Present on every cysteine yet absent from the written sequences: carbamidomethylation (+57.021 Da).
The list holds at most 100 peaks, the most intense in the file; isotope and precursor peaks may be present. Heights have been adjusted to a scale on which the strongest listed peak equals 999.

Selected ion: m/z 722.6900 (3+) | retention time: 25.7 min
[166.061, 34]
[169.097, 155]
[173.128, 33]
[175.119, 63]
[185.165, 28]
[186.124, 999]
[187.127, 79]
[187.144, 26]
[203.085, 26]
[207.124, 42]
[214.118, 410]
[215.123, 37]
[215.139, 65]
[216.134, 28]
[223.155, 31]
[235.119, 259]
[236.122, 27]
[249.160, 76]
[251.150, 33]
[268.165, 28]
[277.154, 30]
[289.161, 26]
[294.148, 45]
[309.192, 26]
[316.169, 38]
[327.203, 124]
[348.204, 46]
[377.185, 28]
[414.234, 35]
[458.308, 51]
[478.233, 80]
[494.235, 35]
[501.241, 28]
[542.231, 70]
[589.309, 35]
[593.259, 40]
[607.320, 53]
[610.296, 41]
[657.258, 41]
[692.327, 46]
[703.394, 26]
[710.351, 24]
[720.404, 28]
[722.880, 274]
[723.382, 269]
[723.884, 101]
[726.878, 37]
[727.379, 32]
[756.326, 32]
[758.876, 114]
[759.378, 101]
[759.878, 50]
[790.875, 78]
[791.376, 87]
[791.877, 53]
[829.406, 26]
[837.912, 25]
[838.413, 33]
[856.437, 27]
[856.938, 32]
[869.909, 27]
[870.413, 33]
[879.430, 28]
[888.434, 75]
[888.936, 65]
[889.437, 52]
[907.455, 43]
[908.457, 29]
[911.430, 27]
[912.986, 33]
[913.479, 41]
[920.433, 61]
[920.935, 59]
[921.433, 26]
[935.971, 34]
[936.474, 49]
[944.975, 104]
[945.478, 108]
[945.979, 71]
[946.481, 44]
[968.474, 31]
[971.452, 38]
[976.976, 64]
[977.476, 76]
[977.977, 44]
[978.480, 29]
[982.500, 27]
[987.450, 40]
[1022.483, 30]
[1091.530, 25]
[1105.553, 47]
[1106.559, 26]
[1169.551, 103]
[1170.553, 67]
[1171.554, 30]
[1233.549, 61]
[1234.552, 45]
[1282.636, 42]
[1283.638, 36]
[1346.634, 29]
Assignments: 186.12 = a(2)+; 187.13 = a(2)+ isotope; 187.14 = internal LT-CO; 207.12 = internal PH-CO; 214.12 = b(2)+; 215.12 = b(2)+ isotope; 215.14 = internal LT; 216.13 = internal SK; 223.16 = internal HI-CO; 235.12 = internal PH; 236.12 = internal PH isotope; 251.15 = internal HI; 294.15 = y(2)+; 309.19 = b(3)-H2O+; 327.20 = b(3)+; 348.20 = internal PHI; 377.19 = y(3)-CH4SO+; 478.23 = y(4)-CH4SO+; 542.23 = y(4)+; 589.31 = b(11)-H2O++; 593.26 = y(5)-CH4SO+; 610.30 = internal PHIFD; 657.26 = y(5)+; 692.33 = y(6)-CH4SO+; 756.33 = y(6)+; 758.88 = y(13)-CH4SO++; 759.38 = y(13)-CH4SO++ isotope; 759.88 = y(13)-CH4SO++ 2nd isotope; 790.88 = y(13)++; 791.38 = y(13)++ isotope; 791.88 = y(13)++ 2nd isotope; 837.91 = y(15)-CH4SO++; 838.41 = y(15)-CH4SO++ isotope; 869.91 = y(15)++; 870.41 = y(15)++ isotope; 888.43 = y(16)-CH4SO++; 888.94 = y(16)-CH4SO++ isotope; 889.44 = y(16)-CH4SO++ 2nd isotope; 907.46 = y(8)-CH4SO+; 908.46 = y(8)-CH4SO+ isotope; 911.43 = y(16)-H2O++; 920.43 = y(16)++; 920.94 = y(16)++ isotope; 921.43 = y(16)++ 2nd isotope; 944.98 = y(17)-CH4SO++; 945.48 = y(17)-CH4SO++ isotope; 945.98 = y(17)-CH4SO++ 2nd isotope; 946.48 = y(17)-CH4SO++ 3rd isotope; 971.45 = y(8)+; 976.98 = y(17)++; 977.48 = y(17)++ isotope; 977.98 = y(17)++ 2nd isotope; 978.48 = y(17)++ 3rd isotope; 1022.48 = y(9)-CH4SO+; 1169.55 = y(10)-CH4SO+; 1170.55 = y(10)-CH4SO+ isotope; 1171.55 = y(10)-CH4SO+ 2nd isotope; 1233.55 = y(10)+; 1234.55 = y(10)+ isotope; 1282.64 = b(12)+; 1283.64 = b(12)+ isotope; 1346.63 = y(11)+
Candidate peptides:
- NVLTGTPHIFDSKVDTM[+15.9949]M[+15.9949]K, firm
Modifications: oxidation on M17 and oxidation on M18 | Precursor mass error: -0.7 ppm | From protein: Membrane protein (VSAL_I0755, B6EH13) | Location: 77-95 | Taxon: Aliivibrio salmonicida | Precursor neutral mass: 2165.048 Da | Order not shown by the fragments: N1-V2, G5-T6, P7-H8, F10-D11, T16-M17, M18-K19

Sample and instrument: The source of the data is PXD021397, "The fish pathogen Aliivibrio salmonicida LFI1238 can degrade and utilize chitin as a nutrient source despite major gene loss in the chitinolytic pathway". Material from Aliivibrio salmonicida LFI1238 was analysed. The sample: strain: LFI1238; medium: minimal medium with 1% beta-chitin as sole carbon source; time: mid-exponential phase. Cleaved with trypsin. How were the spectra acquired? On Q Exactive, using HCD.